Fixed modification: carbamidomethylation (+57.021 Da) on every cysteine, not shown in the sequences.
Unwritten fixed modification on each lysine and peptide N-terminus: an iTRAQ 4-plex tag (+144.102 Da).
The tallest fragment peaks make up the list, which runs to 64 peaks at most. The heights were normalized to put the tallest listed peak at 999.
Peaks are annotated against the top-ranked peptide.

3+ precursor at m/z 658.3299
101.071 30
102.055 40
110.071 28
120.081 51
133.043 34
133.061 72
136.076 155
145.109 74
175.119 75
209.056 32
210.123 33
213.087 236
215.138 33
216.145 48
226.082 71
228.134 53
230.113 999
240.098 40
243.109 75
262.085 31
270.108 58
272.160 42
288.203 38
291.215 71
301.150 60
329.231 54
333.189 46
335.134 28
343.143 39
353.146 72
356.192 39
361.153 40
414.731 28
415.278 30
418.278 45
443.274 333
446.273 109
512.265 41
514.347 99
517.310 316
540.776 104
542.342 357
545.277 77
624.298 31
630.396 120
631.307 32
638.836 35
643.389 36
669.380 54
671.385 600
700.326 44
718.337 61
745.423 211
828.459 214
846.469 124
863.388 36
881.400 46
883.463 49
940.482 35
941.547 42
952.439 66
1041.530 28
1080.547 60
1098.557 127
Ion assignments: 102.055 (imm. E), 133.043 (imm. C(cam)), 133.061 (y1), 145.109 (intact tag), 213.087 (y2-NH3), 215.138 (internal LT), 216.145 (b1), 228.134 (internal LN), 230.113 (y2), 262.085 (internal TC), 270.108 (internal PDG), 272.160 (internal TGL), 301.150 (y3), 329.231 (b2), 343.143 (internal CSL-H2O), 361.153 (internal CSL), 415.278 (a3), 443.274 (b3), 514.347 (a4), 542.342 (b4), 643.389 (a5), 671.385 (b5), 883.463 (b7), 940.482 (b8), 1041.530 (b9), 1080.547 (b10-H2O), 1098.557 (b10)
Plausible peptides: {"ALNVEPDGTGLTCSLAPN": 0.99}
Precursor error: -0.7 ppm; Share of listed intensity explained: 57%; Bond coverage: 12 of 17; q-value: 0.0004; Protein's organism: Mus musculus; Peptide ends: one end was not made by the enzyme; Residues the ladder does not order: P6-D7, L11-L15

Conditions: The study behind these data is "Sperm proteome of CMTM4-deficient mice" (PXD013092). Origin (species): Mus musculus. The sample: material: sperm; itraq mix: Cmtm4 knockout and wild type. The digestion used trypsin. Instrument for these spectra: Q Exactive.